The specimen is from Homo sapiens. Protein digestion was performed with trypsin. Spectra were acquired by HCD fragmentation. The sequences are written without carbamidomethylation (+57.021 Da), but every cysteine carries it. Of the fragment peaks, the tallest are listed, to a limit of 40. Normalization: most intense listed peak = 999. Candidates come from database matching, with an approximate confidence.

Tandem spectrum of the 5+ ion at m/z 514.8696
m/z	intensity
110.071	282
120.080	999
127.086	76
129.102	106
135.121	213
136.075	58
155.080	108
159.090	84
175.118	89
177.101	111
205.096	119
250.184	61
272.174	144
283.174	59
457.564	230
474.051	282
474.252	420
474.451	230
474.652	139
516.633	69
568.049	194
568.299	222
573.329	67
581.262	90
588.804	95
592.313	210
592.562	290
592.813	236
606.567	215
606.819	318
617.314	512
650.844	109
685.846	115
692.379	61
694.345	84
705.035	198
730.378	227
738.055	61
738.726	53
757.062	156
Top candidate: FGPGVAFRAPSIHGGSGGRGVSVSSAR, 90%
Modifications: none
Chemical formula: C111H176N38O33
Calculated mass: 2569.3262 Da
Error: -5.7 ppm
Matched intensity: 63%
Cleavages seen: 8 of 26
Protein's organism: Homo sapiens
Order not fixed by the main ion series: F1-G2, A6-I12, G15-A26
Assigned peaks: 110.071 imm H, 120.080 imm F, 127.086 internal GP-CO, 155.080 internal GP, 175.118 y1, 177.101 a2, 205.096 b2, 457.564 y15+++, 474.051 y25^5, 474.252 y25^5 13C, 474.451 y25^5 13C2, 474.652 y25^5 13C3, 588.804 y13++, 592.313 b12-NH3++, 592.813 b12-NH3++ 13C, 617.314 y14++, 685.846 y15++, 705.035 y22+++, 738.055 y23+++, 757.062 y24+++